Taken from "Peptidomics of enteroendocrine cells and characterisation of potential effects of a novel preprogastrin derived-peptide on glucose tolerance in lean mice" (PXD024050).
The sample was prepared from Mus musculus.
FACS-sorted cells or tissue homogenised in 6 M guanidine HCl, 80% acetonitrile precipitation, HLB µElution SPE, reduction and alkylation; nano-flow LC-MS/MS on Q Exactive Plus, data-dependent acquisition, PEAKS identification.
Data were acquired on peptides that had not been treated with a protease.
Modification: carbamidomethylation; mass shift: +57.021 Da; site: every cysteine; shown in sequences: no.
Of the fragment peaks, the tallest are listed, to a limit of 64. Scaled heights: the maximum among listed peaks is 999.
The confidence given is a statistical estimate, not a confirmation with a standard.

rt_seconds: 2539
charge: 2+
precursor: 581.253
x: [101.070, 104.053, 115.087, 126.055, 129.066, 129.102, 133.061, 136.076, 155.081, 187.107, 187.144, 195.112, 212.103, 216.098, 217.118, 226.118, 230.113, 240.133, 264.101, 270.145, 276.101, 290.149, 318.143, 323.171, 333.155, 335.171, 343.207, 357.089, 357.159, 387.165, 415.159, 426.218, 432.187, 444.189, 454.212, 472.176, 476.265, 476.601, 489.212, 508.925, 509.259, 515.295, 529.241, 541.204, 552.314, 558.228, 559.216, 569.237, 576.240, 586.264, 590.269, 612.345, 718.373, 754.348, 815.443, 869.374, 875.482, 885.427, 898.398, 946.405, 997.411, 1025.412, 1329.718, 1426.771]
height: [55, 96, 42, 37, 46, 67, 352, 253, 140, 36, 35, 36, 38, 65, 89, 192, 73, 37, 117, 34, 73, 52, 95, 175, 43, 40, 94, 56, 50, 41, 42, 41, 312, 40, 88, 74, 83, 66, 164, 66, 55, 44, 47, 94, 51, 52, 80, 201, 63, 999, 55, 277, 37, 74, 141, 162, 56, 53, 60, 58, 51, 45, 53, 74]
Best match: GSPGYNPPQMN, 90%
Chemical formula: C49H72N14O17S | Monoisotopic mass: 1160.4921 Da | Explained intensity: 51% | Protein's organism: Mus musculus | Observed mass: 1160.491 Da
Annotated peaks: {"101.070": "Imm-Q", "104.053": "Imm-M", "133.061": "y1", "136.076": "Imm-Y", "264.101": "y2", "318.143": "int PGY", "323.171": "int PPQ", "357.159": "int PQM", "432.187": "int PGYN", "444.189": "b5-H2O", "454.212": "int PPQM", "489.212": "y4", "529.241": "int PGYNP", "558.228": "b6-H2O", "559.216": "b6-NH3", "569.237": "y5-NH3", "576.240": "b6", "586.264": "y5", "898.398": "b9"}